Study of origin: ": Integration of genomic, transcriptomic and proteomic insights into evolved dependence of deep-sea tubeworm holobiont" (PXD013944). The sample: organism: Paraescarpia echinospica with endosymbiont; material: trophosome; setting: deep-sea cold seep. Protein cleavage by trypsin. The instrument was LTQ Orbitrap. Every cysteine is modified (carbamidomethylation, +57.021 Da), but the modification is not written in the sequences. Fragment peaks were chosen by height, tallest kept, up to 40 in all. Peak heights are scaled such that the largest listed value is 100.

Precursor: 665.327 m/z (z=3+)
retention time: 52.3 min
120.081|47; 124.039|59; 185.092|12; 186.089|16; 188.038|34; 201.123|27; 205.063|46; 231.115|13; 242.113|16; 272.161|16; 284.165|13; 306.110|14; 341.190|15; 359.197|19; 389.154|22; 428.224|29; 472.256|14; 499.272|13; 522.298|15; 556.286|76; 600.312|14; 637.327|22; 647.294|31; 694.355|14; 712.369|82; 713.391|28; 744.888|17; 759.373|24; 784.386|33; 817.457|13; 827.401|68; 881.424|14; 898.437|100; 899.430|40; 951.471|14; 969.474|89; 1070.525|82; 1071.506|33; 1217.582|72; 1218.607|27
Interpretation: GM[+15.9949]TTVTGLFTAADGVGASGHK
Confidence in the match: 99%
Could also be: -
Monoisotopic mass: 1992.9575 Da | Matched intensity: 69% | Residues the ladder does not order: G1-M2, T4-V5, G7-L8, G14-V15, G19-K21
Ion assignments:
immonium F	120.081
internal TV	201.123
b2	205.063
b3-CH4SO	242.113
internal TGL	272.161
b3	306.110
y3	341.190
b4-H2O	389.154
y4	428.224
y5	499.272
y6	556.286
y15^2	694.355
y8	712.369
y16^2	744.888
b8-H2O	759.373
y9	827.401
y10-NH3	881.424
y10	898.437
y11-H2O	951.471
y11	969.474
y12	1070.525
y13	1217.582
b13-CH4SO	1218.607